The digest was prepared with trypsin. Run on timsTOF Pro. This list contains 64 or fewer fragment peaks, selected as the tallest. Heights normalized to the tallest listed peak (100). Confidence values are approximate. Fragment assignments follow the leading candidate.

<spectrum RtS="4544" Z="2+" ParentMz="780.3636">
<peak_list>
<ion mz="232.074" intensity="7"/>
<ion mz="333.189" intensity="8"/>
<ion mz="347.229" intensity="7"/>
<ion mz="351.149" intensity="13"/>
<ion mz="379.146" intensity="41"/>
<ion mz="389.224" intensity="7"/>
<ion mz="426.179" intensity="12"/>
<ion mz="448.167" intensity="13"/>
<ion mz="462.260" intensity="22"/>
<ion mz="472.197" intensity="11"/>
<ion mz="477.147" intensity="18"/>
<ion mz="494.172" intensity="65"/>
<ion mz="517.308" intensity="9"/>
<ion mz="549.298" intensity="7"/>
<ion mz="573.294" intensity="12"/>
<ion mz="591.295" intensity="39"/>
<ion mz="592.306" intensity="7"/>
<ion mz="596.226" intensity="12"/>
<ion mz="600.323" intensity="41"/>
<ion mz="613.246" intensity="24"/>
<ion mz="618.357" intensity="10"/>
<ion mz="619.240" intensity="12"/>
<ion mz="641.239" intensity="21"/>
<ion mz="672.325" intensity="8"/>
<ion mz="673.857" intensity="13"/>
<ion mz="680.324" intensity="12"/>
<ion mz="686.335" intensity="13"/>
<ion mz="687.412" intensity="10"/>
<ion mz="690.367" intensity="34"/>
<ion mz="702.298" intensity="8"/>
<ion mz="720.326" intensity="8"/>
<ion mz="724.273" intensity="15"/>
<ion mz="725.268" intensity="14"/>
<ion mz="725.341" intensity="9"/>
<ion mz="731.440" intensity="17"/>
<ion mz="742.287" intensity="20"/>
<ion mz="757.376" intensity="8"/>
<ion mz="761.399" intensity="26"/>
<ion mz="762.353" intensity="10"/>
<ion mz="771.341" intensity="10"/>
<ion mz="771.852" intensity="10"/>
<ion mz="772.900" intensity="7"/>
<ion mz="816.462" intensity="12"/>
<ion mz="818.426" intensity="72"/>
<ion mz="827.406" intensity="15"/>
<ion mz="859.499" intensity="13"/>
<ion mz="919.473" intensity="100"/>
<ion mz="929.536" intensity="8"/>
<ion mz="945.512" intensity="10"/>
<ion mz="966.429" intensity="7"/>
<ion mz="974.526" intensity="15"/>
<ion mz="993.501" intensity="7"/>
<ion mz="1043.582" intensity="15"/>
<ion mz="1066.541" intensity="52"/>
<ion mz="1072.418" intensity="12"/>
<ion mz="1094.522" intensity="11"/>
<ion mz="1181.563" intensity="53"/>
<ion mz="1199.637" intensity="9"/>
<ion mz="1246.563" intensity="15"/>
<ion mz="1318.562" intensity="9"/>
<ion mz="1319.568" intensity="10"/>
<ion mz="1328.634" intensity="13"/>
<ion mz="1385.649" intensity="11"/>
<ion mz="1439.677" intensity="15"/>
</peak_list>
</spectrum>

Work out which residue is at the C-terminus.
K (lysine).

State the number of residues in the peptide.
Length: 14 residues.

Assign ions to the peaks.
232.074,b2
347.229,y3
351.149,a3
379.146,b3
462.260,y4
494.172,b4
573.294,y5-H2O
591.295,y5
613.246,a5
641.239,b5
690.367,y6
724.273,b6-H2O
742.287,b6
761.399,y7
771.341,precursor-H2O++
771.852,precursor-NH3++
818.426,y8
919.473,y9
1066.541,y10
1181.563,y11
1328.634,y12
1385.649,y13

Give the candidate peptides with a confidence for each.
C(+71.04)GFDFTGAVEDISK - 0.99

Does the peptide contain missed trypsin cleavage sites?
The peptide contains none.

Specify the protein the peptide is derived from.
Aspartate aminotransferase, mitochondrial (GOT2, P00505), residues 187 to 200.

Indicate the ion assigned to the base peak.
It is y9 at m/z 919.473: the last 9 residues (TGAVEDISK), charge 1+.